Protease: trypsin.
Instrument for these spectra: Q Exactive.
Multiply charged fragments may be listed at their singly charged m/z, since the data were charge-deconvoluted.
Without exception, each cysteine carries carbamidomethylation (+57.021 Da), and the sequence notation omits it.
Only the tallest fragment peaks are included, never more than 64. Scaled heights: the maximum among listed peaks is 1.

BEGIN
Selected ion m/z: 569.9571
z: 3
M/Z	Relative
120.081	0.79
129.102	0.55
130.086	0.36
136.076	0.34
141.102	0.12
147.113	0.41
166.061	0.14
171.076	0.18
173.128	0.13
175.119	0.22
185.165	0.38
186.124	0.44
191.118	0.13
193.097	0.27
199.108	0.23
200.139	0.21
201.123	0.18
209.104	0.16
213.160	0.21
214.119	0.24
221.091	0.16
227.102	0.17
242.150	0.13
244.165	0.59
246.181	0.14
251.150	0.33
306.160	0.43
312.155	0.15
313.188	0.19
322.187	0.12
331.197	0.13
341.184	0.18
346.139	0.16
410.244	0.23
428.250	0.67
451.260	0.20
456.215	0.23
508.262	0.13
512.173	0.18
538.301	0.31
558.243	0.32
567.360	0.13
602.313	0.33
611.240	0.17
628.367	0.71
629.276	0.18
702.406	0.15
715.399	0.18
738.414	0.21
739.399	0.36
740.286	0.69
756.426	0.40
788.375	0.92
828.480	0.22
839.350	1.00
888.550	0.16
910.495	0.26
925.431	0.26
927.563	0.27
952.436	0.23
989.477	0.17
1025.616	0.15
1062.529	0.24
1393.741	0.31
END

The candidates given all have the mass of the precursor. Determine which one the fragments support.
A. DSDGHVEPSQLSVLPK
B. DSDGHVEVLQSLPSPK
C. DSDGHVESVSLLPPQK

Option B, DSDGHVEVLQSLPSPK.

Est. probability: 99%
Matched peaks: [(129.102, "y1-18"), (130.086, "y1-17"), (147.113, "y1"), (244.165, "y2"), (313.188, "y3-18"), (331.197, "y3"), (410.244, "y4-18"), (428.250, "y4"), (512.173, "b5"), (611.240, "b6"), (628.367, "y6"), (738.414, "y7-18"), (739.399, "y7-17"), (740.286, "b7"), (756.426, "y7"), (839.350, "b8"), (952.436, "b9")]